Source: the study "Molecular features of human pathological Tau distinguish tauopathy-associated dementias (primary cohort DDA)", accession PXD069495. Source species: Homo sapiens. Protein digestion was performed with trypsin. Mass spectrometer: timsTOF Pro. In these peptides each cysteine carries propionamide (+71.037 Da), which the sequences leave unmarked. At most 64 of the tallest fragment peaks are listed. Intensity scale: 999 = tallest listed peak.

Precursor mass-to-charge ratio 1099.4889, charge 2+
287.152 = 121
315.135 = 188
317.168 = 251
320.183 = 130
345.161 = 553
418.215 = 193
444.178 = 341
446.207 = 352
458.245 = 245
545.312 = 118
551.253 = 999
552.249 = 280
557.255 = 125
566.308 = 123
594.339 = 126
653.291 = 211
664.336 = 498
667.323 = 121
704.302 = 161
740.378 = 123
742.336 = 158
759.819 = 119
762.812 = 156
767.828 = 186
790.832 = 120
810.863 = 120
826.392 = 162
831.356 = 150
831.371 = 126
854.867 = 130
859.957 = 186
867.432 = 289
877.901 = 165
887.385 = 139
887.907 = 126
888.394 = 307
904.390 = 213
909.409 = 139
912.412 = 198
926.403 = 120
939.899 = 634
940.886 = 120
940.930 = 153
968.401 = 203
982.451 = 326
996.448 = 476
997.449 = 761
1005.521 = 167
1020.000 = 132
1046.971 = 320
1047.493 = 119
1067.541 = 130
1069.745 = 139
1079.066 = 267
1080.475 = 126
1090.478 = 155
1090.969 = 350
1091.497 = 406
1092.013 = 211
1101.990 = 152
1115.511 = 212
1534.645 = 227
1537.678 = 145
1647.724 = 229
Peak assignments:
320.183: y3
551.253: y5
664.336: y6
877.901: y15++
315.135: b3
444.178: b4
557.255: b5
704.302: b6
968.401: b8
1534.645: b13
767.828: b13++
1647.724: b14
939.899: b16++
996.448: b17++
1046.971: b18++
997.449: y17-H2O++
1090.478: prec-H2O++
1090.969: prec-NH3++
345.161: internal-ICG
446.207: internal-CGIT
458.245: internal-IICG
Call: ADQELM[Oxidation]TYSHDNIICGITS, 99%
PTMs: oxidation on M6
Precursor mass error: -1.6 ppm
Matched intensity: 50%
Backbone bonds with an ion: 10 of 18
Protein match: Guanine nucleotide-binding protein G(I)/G(S)/G(T) subunit beta-1 (GNB1, P62873)
Protein's organism: Homo sapiens
Termini: one end was not made by the enzyme
Residues whose order the peaks leave open: A1-Q3, T7-Y8, S9-I13, C15-G16